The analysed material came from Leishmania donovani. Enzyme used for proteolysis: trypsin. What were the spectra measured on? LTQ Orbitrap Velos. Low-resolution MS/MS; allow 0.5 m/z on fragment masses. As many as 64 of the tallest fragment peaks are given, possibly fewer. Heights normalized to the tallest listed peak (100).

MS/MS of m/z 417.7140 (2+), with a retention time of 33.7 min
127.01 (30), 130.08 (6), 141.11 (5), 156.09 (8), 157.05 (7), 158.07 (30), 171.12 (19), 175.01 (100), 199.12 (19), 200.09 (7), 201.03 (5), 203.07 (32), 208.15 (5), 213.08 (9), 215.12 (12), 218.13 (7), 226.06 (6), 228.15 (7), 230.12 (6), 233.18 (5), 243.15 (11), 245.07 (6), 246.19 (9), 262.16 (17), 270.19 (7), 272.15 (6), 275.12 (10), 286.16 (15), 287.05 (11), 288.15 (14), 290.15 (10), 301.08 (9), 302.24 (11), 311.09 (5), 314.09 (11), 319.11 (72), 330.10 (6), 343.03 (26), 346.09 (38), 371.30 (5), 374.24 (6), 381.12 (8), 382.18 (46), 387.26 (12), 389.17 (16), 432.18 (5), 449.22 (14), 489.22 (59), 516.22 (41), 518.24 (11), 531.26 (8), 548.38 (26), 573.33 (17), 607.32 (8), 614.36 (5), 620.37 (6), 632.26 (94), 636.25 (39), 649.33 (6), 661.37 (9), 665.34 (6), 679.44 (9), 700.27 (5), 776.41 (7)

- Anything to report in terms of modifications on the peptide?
  Yes. Mods: methylation on E3.

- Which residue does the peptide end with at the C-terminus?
  Arginine, symbol R.

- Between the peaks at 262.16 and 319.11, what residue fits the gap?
  Taking the difference yields 56.95, in agreement with glycine (G), residue mass 57.02.

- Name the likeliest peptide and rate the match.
  AME[Methyl]AVGSR (prob. 0.90)

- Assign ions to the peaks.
  y2 at 262.16; y3 at 319.11; y5 at 489.22; y6 at 632.26; y7^2+ at 382.18; b2 at 203.07; b3 at 346.09; b5 at 516.22; b6 at 573.33; y1-NH3 at 158.07; y3-H2O at 301.08; y6-H2O at 614.36; a4 at 389.17; a2 or y1 at 175.01

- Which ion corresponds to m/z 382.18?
  The ion y7^2+ gives the peak at m/z 382.18; it corresponds to the last 7 residues (MEAVGSR), charge 2+.